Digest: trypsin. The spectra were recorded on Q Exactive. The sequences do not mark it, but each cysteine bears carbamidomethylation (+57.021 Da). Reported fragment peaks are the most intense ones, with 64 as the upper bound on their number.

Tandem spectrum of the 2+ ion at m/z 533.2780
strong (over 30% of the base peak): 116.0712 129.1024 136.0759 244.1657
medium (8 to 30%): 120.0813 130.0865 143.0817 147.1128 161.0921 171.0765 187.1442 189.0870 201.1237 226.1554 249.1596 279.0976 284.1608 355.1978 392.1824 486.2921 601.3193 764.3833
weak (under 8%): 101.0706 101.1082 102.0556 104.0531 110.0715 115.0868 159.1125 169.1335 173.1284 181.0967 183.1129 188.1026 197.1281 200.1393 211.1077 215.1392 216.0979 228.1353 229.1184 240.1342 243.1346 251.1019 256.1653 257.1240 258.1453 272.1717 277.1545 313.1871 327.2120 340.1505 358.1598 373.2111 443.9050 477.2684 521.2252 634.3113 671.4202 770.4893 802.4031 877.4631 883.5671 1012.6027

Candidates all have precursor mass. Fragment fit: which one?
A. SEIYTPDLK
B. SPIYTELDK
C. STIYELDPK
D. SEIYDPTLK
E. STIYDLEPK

STIYDLEPK, option E. Matches among the b and y ions: 1 for A, 1 for B, 6 for C, 1 for D and 8 for E.

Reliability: 99%
Ions assigned: 101.11 -> imm(K) | 102.06 -> imm(E) | 129.10 -> y1-H2O | 130.09 -> y1-NH3 | 136.08 -> imm(Y) | 147.11 -> y1 | 161.09 -> a2 | 171.08 -> b2-H2O | 187.14 -> internal TI-CO | 189.09 -> b2 | 197.13 -> internal TI-H2O | 201.12 -> internal DL-CO | 215.14 -> internal TI | 226.16 -> y2-H2O | 229.12 -> internal DL | 243.13 -> internal LE | 244.17 -> y2 | 249.16 -> internal IY-CO | 251.10 -> internal YD-CO | 277.15 -> internal IY | 279.10 -> internal YD | 284.16 -> b3-H2O | 340.15 -> internal DLE-H2O | 355.20 -> y3-H2O | 358.16 -> internal DLE | 373.21 -> y3 | 392.18 -> internal IYD | 486.29 -> y4 | 521.23 -> internal YDLE | 601.32 -> y5 | 764.38 -> y6 | 877.46 -> y7